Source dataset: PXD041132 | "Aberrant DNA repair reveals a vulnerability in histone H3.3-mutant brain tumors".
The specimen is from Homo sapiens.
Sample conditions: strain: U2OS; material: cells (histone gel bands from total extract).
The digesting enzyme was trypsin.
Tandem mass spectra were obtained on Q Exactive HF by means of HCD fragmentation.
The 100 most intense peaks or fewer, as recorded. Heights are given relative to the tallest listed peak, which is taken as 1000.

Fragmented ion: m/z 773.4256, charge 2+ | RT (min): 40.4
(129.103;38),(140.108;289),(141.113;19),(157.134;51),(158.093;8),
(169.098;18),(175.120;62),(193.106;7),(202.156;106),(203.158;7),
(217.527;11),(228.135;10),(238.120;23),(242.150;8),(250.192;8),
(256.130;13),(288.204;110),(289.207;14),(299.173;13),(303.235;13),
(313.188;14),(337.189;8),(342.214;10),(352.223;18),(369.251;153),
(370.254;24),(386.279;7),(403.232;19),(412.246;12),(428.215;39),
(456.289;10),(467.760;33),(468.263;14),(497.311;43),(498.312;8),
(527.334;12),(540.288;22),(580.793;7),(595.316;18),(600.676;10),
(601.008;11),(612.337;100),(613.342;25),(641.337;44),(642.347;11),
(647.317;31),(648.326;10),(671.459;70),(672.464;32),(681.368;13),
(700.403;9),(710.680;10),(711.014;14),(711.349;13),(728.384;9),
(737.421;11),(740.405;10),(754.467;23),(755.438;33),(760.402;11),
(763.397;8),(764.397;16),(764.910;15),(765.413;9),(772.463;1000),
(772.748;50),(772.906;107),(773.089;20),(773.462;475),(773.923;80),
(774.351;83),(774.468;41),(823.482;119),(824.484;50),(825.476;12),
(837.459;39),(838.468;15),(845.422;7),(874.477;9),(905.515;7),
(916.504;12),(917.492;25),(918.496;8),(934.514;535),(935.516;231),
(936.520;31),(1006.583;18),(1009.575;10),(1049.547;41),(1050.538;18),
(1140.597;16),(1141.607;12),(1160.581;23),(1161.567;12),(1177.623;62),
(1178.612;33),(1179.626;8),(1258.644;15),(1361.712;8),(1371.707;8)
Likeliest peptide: K(prop)K(prop)QDPPVTHDLR, probability 0.85
Formula: C68H112N20O21; Precursor error: +3.6 ppm; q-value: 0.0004; Protein: DnaJ homolog subfamily B member 1 (DNAJB1, P25685); Residues: 158-169; Organism: Homo sapiens; Observed mass: 1544.837 Da; Order taken from the database: none
Labelled peaks: y8 at 934.514 | y8 M+1 at 935.516 | b2 at 369.251 | y2 at 288.204 | b4 at 612.337 | y1 at 175.120 | a1 at 157.134 | y5 at 641.337 | b3 at 497.311 | y9 at 1049.547 | y7 at 837.459 | internal-K(prop)QD at 428.215 | y8++ at 467.760 | y8 M+2 at 936.520 | internal-PPVTHD at 647.317 | y8-NH3 at 917.492 | b4 M+1 at 613.342 | b2 M+1 at 370.254 | y10-NH3 at 1160.581 | y4 at 540.288 | y3 at 403.232 | b2-NH3 at 352.223 | b4-NH3 at 595.316 | b10 at 1258.644 | y7 M+1 at 838.468 | parent-NH3++ at 764.910 | internal-K(prop)Q at 313.188 | y8++ M+1 at 468.263 | y2 M+1 at 289.207 | y11++ at 681.368 | y8-H2O at 916.504 | y6 at 740.405 | parent-NH3++ M+1 at 765.413 | y8-NH3 M+1 at 918.496 | y11 at 1361.712 | b3 M+1 at 498.312 | y1-NH3 at 158.093 | y10-NH3++ at 580.793 | b7 at 905.515